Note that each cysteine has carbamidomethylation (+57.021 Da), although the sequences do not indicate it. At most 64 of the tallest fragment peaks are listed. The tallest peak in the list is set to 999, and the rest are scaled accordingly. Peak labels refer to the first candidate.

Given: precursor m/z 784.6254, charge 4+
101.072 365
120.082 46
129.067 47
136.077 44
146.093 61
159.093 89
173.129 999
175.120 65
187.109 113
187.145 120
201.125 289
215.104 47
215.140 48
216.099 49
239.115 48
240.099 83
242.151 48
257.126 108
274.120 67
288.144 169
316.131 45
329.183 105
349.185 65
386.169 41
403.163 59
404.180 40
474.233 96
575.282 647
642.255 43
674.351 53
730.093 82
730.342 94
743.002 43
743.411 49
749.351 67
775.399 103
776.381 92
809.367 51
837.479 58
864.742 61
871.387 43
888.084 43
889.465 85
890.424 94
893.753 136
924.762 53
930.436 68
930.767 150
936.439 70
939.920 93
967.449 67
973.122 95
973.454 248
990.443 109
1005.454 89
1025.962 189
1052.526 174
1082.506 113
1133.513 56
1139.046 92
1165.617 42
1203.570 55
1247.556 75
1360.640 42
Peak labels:
mz,ion
173.129,a2
575.282,y5
101.072,imm Q
201.125,b2
1025.962,y18^2
288.144,y5^2
893.753,y23^3
1082.506,y19^2
990.443,y17^2
257.126,int(QQ)
329.183,b3
775.399,y7
890.424,y8
939.920,y16^2
1139.046,y20^2
159.093,imm W
1005.454,y9
1247.556,y11
936.439,y24^3
749.351,y13^2
274.120,int(SW)
175.120,y1
349.185,y3
864.742,y22^3
403.163,int(SWE)
1133.513,y10
1203.570,y21^2
674.351,y6
216.099,int(QS)
242.151,int(LQ)
239.115,int(TH)
316.131,int(WE)
871.387,y15^2
1360.640,y12
Proposed peptide: SLQQSWELLATHEN(deam)HLNQDDTVPESSR (confidence 0.99)
PTMs: deamidation on N14
Formula: C132H203N39O50
Explained intensity: 67%
Source protein: Periplakin (PPL, O60437)
Taxon: Homo sapiens
Order not fixed by the main ion series: S1-L2, E13-N14, P23-E24

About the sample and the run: Taxonomy: Homo sapiens. Enzymatic digestion was performed using trypsin. Ions fragmented via HCD.